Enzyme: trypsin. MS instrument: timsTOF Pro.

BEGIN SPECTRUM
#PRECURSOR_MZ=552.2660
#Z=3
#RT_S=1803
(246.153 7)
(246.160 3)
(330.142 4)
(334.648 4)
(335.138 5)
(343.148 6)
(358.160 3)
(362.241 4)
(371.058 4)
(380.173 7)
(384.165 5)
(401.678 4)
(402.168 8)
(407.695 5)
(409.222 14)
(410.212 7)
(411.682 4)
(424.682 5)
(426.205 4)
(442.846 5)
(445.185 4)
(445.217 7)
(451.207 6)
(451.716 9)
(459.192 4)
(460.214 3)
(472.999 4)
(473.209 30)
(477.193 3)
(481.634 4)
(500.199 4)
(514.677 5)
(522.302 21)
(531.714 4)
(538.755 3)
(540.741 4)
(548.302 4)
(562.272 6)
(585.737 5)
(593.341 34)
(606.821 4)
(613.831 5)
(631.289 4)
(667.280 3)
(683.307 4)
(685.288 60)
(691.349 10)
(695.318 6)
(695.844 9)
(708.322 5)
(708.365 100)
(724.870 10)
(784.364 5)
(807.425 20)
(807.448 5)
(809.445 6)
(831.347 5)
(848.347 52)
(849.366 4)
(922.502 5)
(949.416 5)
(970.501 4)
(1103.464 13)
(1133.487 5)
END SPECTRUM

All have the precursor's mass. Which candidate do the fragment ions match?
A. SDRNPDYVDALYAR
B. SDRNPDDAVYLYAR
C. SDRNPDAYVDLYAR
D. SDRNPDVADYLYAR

Select A (SDRNPDYVDALYAR).

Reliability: 99%
Matched peaks:
246.153,y2+
343.148,b6++
409.222,y3+
424.682,b7++
445.217,a4+
473.209,b4+
522.302,y4+
593.341,y5+
667.280,b6-H2O+
685.288,b6+
691.349,y6-NH3+
708.365,y6+
784.364,y13++
807.425,y7+
848.347,b7+
970.501,y8+
1133.487,b10+